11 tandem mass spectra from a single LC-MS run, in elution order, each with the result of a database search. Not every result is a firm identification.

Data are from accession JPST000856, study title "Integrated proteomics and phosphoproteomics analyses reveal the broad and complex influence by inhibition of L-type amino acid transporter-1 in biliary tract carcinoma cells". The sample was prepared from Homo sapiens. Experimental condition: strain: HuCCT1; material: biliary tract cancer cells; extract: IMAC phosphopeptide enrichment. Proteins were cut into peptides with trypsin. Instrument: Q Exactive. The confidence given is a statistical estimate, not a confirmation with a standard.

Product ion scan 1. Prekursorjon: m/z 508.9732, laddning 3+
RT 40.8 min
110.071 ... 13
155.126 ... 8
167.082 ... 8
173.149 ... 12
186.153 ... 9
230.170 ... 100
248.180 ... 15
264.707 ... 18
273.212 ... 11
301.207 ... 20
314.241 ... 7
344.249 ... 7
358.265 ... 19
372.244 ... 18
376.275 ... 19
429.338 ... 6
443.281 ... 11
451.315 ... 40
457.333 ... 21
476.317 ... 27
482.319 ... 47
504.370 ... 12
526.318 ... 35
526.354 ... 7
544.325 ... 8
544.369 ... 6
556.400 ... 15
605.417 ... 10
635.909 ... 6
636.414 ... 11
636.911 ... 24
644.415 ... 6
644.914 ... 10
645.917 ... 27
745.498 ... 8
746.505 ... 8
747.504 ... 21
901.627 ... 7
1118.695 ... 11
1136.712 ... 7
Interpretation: (tmt)-AAAT(ph)PAK(tmt)K(tmt) (very high, 98%)
Mods: a TMT 6/10/11-plex tag on the N-terminus, phosphorylation on T4, a TMT 6/10/11-plex tag on K7 and a TMT 6/10/11-plex tag on K8
Molecular formula: C57[13C]12H121N13[15N]3O19P
Peak identities:
ion	m/z
tag ion	230.170
a1	273.212
b1	301.207
a2	344.249
y1-H2O	358.265
b2	372.244
y1	376.275
b3	443.281
y4^2	451.315
prec-H3PO4^3	476.317
b4-H3PO4	526.318
internal-PAK(tmt)	526.354
y4	901.627

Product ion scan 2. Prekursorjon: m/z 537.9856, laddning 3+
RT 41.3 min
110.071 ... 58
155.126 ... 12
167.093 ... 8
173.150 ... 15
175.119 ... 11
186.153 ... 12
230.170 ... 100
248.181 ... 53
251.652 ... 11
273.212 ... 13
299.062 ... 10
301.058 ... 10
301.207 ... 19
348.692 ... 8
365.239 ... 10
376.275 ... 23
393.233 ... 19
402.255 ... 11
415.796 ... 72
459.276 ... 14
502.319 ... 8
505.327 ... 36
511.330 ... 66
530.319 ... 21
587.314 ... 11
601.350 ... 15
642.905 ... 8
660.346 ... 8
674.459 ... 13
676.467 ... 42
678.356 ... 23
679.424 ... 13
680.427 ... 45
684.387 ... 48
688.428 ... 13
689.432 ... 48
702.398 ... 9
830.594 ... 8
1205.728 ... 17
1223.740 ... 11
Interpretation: (tmt)-ATGAAT(ph)PK(tmt)K(tmt) (very high, 99%)
Mods: a TMT 6/10/11-plex tag on the N-terminus, phosphorylation on T6, a TMT 6/10/11-plex tag on K8 and a TMT 6/10/11-plex tag on K9
Molecular formula: C60[13C]12H126N14[15N]3O21P
Peak identities:
ion	m/z
tag ion	230.170
a1	273.212
b1	301.207
y1	376.275
b2	402.255
y3^2	415.796
b3	459.276
a4	502.319
prec-H3PO4^3	505.327
b4	530.319
b5	601.350
b6-H3PO4	684.387
y3	830.594

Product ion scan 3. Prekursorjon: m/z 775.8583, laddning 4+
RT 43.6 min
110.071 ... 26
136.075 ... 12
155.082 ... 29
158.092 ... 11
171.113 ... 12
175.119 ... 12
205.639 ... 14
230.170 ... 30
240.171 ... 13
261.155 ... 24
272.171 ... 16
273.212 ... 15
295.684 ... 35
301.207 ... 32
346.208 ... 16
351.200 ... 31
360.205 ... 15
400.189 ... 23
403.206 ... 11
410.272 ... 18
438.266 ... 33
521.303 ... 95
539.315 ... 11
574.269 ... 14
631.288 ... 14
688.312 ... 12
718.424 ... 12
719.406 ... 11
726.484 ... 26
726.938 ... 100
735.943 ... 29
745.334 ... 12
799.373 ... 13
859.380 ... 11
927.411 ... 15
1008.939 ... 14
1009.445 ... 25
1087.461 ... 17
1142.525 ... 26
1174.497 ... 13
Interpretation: (tmt)-AHTPT(ph)PGIYMGRPTHSGGGGGGGGGGGGGGGGR (moderate, 80%); (tmt)-AHT(ph)PTPGIYMGRPTHSGGGGGGGGGGGGGGGGR (very low, 10%)
Peak identities (top candidate):
ion	m/z
immonium H	110.071
immonium Y	136.075
internal-PG	155.082
y1-NH3	158.092
internal-GI	171.113
y1	175.119
tag ion	230.170
b3-H2O^2	261.155
a1	273.212
b1	301.207
b5-H3PO4^2	360.205
b5-H2O^2	400.189
y5	403.206
a2	410.272
b2	438.266
b3-H2O	521.303
b3	539.315
y8	574.269
y9	631.288
y10	688.312
b5-H3PO4	719.406
y11	745.334
b5-H2O	799.373
y13	859.380
y24^2	927.411
y25^2	1008.939
y25^2 isotope	1009.445
y17	1087.461
y28^2	1142.525
y18	1174.497

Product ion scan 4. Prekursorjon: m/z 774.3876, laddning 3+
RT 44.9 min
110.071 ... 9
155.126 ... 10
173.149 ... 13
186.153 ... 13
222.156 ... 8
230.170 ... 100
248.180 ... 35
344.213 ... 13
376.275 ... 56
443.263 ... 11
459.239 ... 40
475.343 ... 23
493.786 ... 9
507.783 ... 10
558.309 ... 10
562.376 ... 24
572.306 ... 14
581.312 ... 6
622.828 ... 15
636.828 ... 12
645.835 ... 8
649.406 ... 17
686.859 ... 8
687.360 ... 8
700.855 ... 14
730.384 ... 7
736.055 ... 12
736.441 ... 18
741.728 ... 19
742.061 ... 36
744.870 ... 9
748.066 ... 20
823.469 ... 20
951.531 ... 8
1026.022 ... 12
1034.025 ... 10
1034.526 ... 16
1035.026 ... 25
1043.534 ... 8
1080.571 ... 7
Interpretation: (tmt)-NDK(tmt)S(ph)EEEQSSSSVK(tmt) (very high, 99%)
Mods: a TMT 6/10/11-plex tag on the N-terminus, a TMT 6/10/11-plex tag on K3, phosphorylation on S4 and a TMT 6/10/11-plex tag on K14
Molecular formula: C84[13C]12H161N21[15N]3O39P
Peak identities:
ion	m/z
tag ion	230.170
b1	344.213
y1	376.275
b4-H3PO4^2	443.263
b2	459.239
y2	475.343
b5-H3PO4^2	507.783
y3	562.376
b6-H3PO4^2	572.306
b7-H3PO4^2	636.828
y4	649.406
b8-H3PO4^2	700.855
y5	736.441
prec-H3PO4^3	741.728
prec-H3PO4^3 isotope	742.061
y6	823.469
y7	951.531
y8	1080.571

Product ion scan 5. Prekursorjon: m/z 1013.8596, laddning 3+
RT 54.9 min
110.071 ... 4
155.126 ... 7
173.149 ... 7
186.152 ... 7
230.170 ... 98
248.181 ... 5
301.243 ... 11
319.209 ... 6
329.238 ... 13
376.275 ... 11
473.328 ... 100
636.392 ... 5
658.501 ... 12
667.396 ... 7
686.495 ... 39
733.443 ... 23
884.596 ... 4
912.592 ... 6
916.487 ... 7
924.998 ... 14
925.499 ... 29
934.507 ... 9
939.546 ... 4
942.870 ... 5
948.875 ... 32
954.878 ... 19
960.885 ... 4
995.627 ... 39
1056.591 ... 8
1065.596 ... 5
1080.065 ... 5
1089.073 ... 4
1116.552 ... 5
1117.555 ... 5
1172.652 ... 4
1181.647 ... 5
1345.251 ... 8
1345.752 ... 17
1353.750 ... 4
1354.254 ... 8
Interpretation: (tmt)-VK(tmt)PET(ph)PPRQSHSGSIS(ph)PYPK(tmt) (low, 40%); (tmt)-VK(tmt)PET(ph)PPRQSHS(ph)GSISPYPK(tmt) (very low, 20%); (tmt)-VK(tmt)PET(ph)PPRQSHSGS(ph)ISPYPK(tmt) (very low, 10%); (tmt)-VK(tmt)PET(ph)PPRQS(ph)HSGSISPYPK(tmt) (very low, 10%); other (very low, 20%)
Peak identities (top candidate):
ion	m/z
immonium H	110.071
tag ion	230.170
a1	301.243
b1	329.238
y1	376.275
y2	473.328
y3	636.392
a2	658.501
b2	686.495
y4	733.443
a4	884.596
b4	912.592
y15-H3PO4^2	924.998
y15-H3PO4^2 isotope	925.499
b5-H3PO4	995.627
b6-H2O	1172.652

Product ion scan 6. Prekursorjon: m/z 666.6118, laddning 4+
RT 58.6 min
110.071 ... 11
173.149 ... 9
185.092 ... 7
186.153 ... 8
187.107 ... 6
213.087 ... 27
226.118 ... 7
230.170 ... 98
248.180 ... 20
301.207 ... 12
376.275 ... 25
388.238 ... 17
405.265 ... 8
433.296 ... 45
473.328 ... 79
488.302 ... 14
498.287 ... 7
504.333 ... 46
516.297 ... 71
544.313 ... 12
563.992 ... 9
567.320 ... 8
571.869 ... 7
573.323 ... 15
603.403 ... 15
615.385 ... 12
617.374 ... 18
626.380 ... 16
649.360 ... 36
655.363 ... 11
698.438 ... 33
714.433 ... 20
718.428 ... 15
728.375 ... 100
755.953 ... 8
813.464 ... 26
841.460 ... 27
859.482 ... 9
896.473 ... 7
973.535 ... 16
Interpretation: (tmt)-ASQPDLVDT(ph)PTSSK(tmt)PQPK(tmt) (very high, 98%)
Mods: a TMT 6/10/11-plex tag on the N-terminus, phosphorylation on T9, a TMT 6/10/11-plex tag on K14 and a TMT 6/10/11-plex tag on K18
Molecular formula: C105[13C]12H195N25[15N]3O39P
Peak identities:
ion	m/z
internal-PD-CO	185.092
internal-PD	213.087
internal-QP	226.118
tag ion	230.170
b1	301.207
y1	376.275
b2	388.238
y2	473.328
a3	488.302
b3-H2O	498.287
b3	516.297
y6^2	571.869
y7^2	615.385
y4	698.438
y9^2	714.433
b5	728.375
y10-H3PO4^2	755.953
y11-H3PO4^2	813.464
b6	841.460

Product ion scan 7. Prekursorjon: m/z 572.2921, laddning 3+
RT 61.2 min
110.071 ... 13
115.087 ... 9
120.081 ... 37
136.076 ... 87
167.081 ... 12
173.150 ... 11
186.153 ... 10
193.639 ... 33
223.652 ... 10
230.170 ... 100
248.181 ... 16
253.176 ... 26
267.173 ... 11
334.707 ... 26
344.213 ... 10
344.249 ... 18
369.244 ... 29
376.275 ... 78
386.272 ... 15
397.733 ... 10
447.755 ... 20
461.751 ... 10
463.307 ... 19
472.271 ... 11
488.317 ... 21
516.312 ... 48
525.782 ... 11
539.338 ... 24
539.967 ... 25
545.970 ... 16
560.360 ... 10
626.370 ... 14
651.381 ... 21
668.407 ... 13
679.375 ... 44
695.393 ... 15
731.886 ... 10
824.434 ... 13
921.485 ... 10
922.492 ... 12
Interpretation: (tmt)-RFYPES(ph)SYK(tmt) (high, 90%); (tmt)-RFYPESS(ph)YK(tmt) (very low, 5%)
Mods: a TMT 6/10/11-plex tag on the N-terminus, phosphorylation on S6 and a TMT 6/10/11-plex tag on K9
Molecular formula: C71[13C]8H118N15[15N]2O23P
Peak identities (top candidate):
ion	m/z
immonium F	120.081
immonium Y	136.076
b1^2	193.639
tag ion	230.170
b2^2	267.173
y1	376.275
b1	386.272
b5^2	461.751
b2-NH3	516.312
y2	539.338
y3	626.370
a3	668.407
b3-NH3	679.375
y4-H3PO4	695.393
y5-H3PO4	824.434
y6-H3PO4	921.485
b5	922.492

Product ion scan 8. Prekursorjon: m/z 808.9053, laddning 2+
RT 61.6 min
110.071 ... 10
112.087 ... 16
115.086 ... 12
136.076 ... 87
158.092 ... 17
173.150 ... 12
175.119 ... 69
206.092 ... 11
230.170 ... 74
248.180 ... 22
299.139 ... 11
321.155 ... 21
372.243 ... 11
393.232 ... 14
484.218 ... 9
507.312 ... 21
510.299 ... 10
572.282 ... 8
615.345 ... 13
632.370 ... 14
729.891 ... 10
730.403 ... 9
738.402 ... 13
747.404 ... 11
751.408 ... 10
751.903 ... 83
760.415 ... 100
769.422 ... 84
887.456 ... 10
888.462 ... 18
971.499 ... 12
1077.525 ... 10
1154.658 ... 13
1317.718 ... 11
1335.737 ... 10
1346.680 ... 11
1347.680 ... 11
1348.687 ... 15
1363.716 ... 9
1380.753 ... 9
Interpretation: (tmt)-YRT(ph)ITTAYYR (high, 90%)
Mods: a TMT 6/10/11-plex tag on the N-terminus and phosphorylation on T3
Molecular formula: C68[13C]4H111N17[15N]O22P
Peak identities:
ion	m/z
immonium R-NH3	112.087
immonium Y	136.076
y1-NH3	158.092
y1	175.119
tag ion	230.170
y2-NH3	321.155
b1	393.232
y3-NH3	484.218
y4	572.282
b3-H3PO4	632.370
y7	887.456

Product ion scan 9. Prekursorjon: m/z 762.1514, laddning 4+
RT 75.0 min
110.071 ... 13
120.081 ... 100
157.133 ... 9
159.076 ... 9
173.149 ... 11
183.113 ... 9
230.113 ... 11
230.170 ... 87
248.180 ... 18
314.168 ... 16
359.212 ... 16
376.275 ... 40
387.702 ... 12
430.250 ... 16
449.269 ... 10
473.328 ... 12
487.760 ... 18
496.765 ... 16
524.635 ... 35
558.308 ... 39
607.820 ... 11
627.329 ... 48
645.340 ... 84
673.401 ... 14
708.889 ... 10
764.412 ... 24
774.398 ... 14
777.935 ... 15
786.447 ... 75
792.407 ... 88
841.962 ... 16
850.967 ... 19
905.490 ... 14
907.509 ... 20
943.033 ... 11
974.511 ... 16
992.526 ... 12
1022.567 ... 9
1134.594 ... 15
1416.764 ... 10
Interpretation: (tmt)-EAQSFISAAIEPES(ph)GK(tmt)SNERK(tmt) (low, 50%); (tmt)-EAQSFISAAIEPESGK(tmt)S(ph)NERK(tmt) (low, 45%)
Peak identities (top candidate):
ion	m/z
immonium F	120.081
internal-SA	159.076
internal-SAA	230.113
tag ion	230.170
internal-AIE	314.168
b1	359.212
y1	376.275
b2	430.250
b3	558.308
b4-H2O	627.329
b4	645.340
y8-H3PO4^2	673.401
a5	764.412
b5-H2O	774.398
y10-H3PO4^2	786.447
b5	792.407
y11-H3PO4^2	850.967
b6	905.490
y12-H3PO4^2	907.509
y13-H3PO4^2	943.033
b7-H2O	974.511
b7	992.526
b9	1134.594

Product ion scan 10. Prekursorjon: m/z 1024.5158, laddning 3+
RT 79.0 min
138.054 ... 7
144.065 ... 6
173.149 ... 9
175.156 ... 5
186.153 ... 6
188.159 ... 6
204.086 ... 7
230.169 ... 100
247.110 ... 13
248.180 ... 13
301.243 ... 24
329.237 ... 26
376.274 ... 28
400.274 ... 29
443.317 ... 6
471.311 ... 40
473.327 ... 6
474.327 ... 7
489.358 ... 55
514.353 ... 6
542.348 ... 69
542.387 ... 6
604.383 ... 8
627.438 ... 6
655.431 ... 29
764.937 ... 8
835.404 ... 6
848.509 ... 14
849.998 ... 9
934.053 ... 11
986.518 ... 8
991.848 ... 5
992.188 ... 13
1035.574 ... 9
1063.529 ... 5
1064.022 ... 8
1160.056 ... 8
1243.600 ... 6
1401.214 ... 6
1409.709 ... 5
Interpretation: (tmt)-VAAALPGMES(ph)TQDRSREDMIDIK(tmt) (low, 40%); (tmt)-VAAALPGMESTQDRS(ph)REDMIDIK(tmt) (very low, 25%); (tmt)-VAAALPGMEST(ph)QDRSREDMIDIK(tmt) (very low, 25%)
Peak identities (top candidate):
ion	m/z
tag ion	230.169
a1	301.243
b1	329.237
y1	376.274
b2	400.274
a3	443.317
b3	471.311
y2	489.358
a4	514.353
b4	542.348
y3	604.383
a5	627.438
b5	655.431
y5	848.509
prec-H3PO4^3	991.848
prec-H3PO4^3 isotope	992.188
b18-H3PO4^2	1063.529
b18-H3PO4^2 isotope	1064.022
y18-H3PO4^2	1160.056

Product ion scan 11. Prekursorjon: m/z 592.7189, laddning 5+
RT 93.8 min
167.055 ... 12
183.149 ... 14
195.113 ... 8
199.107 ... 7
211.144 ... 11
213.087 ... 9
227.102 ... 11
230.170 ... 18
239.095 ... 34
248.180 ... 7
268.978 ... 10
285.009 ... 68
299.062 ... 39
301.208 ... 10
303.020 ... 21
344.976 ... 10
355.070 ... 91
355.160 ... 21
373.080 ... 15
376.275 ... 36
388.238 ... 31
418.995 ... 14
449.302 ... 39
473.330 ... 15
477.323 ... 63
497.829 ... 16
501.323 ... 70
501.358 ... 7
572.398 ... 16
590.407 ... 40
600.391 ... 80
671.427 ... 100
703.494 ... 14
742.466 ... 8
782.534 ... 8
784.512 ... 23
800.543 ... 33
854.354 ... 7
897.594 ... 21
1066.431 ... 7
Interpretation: (tmt)-ASLVALPEQTASEEET(ph)PPPLLTK(tmt) (low, 50%); (tmt)-ASLVALPEQT(ph)ASEEETPPPLLTK(tmt) (very low, 25%); (tmt)-ASLVALPEQTAS(ph)EEETPPPLLTK(tmt) (very low, 20%)
Peak identities (top candidate):
ion	m/z
internal-LP-CO	183.149
internal-PP	195.113
internal-PE-CO	199.107
internal-LP	211.144
internal-PE	227.102
tag ion	230.170
b1	301.208
internal-PEQ	355.160
y1	376.275
b2	388.238
y6^2	449.302
a3	473.330
y2	477.323
y7^2	497.829
b3	501.323
y3-H2O	572.398
y3	590.407
b4	600.391
b5	671.427
y4	703.494
y5-H2O	782.534
b6	784.512
y5	800.543
y6	897.594